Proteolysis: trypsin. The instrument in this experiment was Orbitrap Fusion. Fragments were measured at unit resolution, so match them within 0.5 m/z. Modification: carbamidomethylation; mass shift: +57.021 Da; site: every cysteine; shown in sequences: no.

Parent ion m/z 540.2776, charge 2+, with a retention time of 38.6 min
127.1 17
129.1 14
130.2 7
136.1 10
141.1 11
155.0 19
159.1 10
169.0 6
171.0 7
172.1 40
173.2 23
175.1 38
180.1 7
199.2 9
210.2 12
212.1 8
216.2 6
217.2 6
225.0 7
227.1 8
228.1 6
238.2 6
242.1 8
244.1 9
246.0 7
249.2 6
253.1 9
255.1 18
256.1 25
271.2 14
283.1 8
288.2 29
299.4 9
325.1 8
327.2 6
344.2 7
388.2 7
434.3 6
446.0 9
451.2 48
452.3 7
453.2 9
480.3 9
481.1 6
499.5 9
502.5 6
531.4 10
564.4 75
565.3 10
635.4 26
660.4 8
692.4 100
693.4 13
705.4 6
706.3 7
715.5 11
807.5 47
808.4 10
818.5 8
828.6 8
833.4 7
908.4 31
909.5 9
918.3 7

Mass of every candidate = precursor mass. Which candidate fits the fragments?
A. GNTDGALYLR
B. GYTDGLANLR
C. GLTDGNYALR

Option A, GNTDGALYLR.

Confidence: firm
What each peak is:
mz,ion
692.4,y6
564.4,y4
451.2,y3
807.5,y7
172.1,b2
175.1,y1
908.4,y8
288.2,y2
635.4,y5
256.1,b3-NH3
155.0,b2-NH3
255.1,b3-H2O
271.2,y2-NH3
693.4,y6 isotope
531.4,precursor-H2O++
565.3,y4 isotope
808.4,y7 isotope
136.1,immonium Y
909.5,y8 isotope
452.3,y3 isotope
388.2,b4
434.3,y3-NH3